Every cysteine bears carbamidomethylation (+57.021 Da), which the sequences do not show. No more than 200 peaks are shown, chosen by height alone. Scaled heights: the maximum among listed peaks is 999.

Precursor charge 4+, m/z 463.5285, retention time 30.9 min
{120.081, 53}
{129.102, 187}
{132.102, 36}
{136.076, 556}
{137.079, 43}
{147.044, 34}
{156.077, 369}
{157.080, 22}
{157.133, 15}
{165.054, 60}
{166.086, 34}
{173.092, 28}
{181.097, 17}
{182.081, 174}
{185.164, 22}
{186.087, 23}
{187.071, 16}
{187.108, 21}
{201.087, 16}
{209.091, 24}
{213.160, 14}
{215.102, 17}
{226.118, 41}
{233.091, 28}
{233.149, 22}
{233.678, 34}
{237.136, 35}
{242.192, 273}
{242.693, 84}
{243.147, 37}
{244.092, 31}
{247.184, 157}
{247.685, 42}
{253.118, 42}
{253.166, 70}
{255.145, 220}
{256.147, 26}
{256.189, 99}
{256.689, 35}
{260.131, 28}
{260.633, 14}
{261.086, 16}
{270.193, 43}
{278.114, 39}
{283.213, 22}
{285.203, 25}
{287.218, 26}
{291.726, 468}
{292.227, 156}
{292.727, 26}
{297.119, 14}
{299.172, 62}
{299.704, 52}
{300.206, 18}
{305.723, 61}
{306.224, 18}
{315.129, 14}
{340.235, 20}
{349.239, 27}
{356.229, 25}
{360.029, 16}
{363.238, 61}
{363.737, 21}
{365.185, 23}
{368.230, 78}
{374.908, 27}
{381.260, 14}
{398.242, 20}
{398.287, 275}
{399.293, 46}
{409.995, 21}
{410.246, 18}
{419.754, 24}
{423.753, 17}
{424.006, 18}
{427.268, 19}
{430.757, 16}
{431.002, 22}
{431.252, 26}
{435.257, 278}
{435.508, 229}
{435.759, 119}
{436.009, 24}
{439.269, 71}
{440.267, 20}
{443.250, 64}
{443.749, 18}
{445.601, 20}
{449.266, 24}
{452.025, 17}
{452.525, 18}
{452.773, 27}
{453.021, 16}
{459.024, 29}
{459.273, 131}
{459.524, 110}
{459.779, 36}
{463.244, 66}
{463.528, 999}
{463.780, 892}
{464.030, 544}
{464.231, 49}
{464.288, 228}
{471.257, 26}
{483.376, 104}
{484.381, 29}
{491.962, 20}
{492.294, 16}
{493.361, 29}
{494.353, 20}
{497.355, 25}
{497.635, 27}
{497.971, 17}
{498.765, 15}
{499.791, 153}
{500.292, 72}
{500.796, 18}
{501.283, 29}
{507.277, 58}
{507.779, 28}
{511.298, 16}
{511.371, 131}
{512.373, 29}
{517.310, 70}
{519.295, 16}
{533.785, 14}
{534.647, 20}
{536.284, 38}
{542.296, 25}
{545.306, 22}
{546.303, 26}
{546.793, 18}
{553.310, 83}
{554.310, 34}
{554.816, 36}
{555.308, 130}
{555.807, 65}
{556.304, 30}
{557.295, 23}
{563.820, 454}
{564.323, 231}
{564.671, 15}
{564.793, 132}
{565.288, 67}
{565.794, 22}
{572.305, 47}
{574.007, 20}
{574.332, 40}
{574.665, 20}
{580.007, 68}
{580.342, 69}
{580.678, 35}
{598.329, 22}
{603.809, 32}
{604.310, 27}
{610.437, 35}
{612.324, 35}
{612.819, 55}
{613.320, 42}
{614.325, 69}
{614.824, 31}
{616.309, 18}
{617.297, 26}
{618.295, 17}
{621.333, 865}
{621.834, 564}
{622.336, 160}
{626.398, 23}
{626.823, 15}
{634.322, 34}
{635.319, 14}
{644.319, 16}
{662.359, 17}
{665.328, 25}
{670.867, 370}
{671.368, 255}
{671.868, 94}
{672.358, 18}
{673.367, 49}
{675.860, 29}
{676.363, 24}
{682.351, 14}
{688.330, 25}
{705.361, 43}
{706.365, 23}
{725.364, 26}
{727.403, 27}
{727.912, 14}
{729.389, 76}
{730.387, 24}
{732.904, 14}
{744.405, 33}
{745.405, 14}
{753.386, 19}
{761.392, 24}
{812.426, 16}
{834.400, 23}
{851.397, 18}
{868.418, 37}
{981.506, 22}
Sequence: IRKIVDQIRPDRQTL (prob. 0.99)
Modifications: none
Mass error: -0.1 ppm
Share of listed intensity explained: 60%
Neutral mass: 1850.085 Da
Labelled peaks:
132.102 → y1
185.164 → int IV-CO
187.108 → int VD-CO
213.160 → int IV
215.102 → int VD
233.149 → y2
244.092 → int DQ
247.184 → b4-H2O++
247.685 → b4-H2O++ iso1
253.166 → b2-NH3
256.189 → b4++
256.689 → b4++ iso1
270.193 → b2
285.203 → int RK
305.723 → b5++
306.224 → b5++ iso1
363.238 → b6++
363.737 → b6++ iso1
374.908 → b9+++
381.260 → b3-NH3
398.287 → b3
399.293 → b3 iso1
427.268 → b7++
435.257 → y14++++
435.508 → y14++++ iso1
435.759 → y14++++ iso2
436.009 → y14++++ iso3
443.250 → y7++
443.749 → y7++ iso1
445.601 → b11+++
459.024 → parent-H2O++++
459.273 → parent-NH3++++
459.524 → parent-NH3++++ iso1
459.779 → parent-NH3++++ iso2
463.528 → parent++++
463.780 → parent++++ iso1
464.030 → parent++++ iso2
483.376 → a4
484.381 → a4 iso1
493.361 → b4-H2O
497.355 → int RKIV
497.635 → b12+++
497.971 → b12+++ iso1
499.791 → y8++
500.292 → y8++ iso1
500.796 → y8++ iso2
511.371 → b4
512.373 → b4 iso1
517.310 → y4
554.816 → y9-H2O++
555.308 → y9-NH3++
555.807 → y9-NH3++ iso1
556.304 → y9-NH3++ iso2
563.820 → y9++
564.323 → y9++ iso1
574.007 → b14+++
580.007 → y14+++
580.342 → y14+++ iso1
580.678 → y14+++ iso2
610.437 → b5
612.324 → y10-H2O++
612.819 → y10-NH3++
613.320 → y10-NH3++ iso1
614.325 → y5-H2O
621.333 → y10++
621.834 → y10++ iso1
622.336 → y10++ iso2
662.359 → y11-NH3++
670.867 → y11++
671.368 → y11++ iso1
671.868 → y11++ iso2
727.403 → y12++
729.389 → y6
730.387 → y6 iso1

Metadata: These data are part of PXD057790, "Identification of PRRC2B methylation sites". Origin (species): Homo sapiens. Recorded for this sample: strain: HEK 293T; extract: chymotrypsin digest. Digestion protease: chymotrypsin. Precursors were fragmented using HCD; instrument: Q Exactive.